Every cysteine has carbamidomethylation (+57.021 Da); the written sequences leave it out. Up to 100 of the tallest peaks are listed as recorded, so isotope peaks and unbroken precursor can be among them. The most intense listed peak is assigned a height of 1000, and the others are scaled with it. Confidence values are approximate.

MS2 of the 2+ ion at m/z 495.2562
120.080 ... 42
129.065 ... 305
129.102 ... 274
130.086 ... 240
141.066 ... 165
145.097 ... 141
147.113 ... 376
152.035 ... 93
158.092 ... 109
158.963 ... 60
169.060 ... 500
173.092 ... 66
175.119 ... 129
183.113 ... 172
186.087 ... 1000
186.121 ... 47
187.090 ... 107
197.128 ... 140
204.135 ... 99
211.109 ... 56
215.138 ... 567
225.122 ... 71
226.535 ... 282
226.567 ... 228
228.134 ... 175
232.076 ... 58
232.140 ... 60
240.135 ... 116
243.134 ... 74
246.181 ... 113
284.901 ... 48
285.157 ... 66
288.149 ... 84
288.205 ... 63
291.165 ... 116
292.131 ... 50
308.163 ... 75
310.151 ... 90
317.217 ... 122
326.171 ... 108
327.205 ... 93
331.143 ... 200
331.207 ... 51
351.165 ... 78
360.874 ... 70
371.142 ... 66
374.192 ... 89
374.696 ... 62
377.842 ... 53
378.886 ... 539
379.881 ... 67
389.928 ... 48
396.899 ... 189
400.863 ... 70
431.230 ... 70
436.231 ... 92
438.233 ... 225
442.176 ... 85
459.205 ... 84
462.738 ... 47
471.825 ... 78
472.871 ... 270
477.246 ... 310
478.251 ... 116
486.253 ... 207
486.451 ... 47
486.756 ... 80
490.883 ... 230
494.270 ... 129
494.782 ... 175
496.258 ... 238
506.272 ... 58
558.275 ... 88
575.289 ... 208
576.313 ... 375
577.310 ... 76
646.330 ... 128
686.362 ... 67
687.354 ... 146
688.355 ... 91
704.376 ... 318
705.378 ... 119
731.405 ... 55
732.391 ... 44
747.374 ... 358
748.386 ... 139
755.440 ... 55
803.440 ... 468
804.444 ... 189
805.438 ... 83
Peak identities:
mz,ion
120.080,imm F
129.102,y1-H2O
130.086,y1-NH3
147.113,y1
204.135,y2
211.109,y4-NH3++
215.138,a2
225.122,b2-H2O
243.134,b2
288.149,y5++
291.165,y3
310.151,int(TAH)
326.171,b3-H2O
374.192,y7++
374.696,y7++ M+1
438.233,y4
486.253,precursor-H2O++
486.756,precursor-H2O++ M+1
575.289,y5
646.330,y6
747.374,y7
Peptide matches:
#1 ELTAHFSGK (confidence 99%)
Precursor error: +0.1 ppm
Intensity explained: 26%
Bond coverage: 7 of 8
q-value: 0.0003
Probable co-eluting peptide: GQVQVCAVK, charge 2, m/z 494.77; its peaks: b2 186.087, y2 246.181, b3 285.157, y3 317.217, y4 477.246, y5 576.313, y6 704.376, y7 803.440

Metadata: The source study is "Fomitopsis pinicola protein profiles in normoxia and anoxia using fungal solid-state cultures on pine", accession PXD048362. The sample originates from Fomitopsis pinicola. Proteins run briefly into SDS-PAGE, excised as a single band, trypsin digested; peptides analysed by LC-MS/MS on an Orbitrap (Q-Exactive HF / Exploris 480). The digest was prepared with trypsin. Tandem mass spectra were obtained on Orbitrap Exploris 480.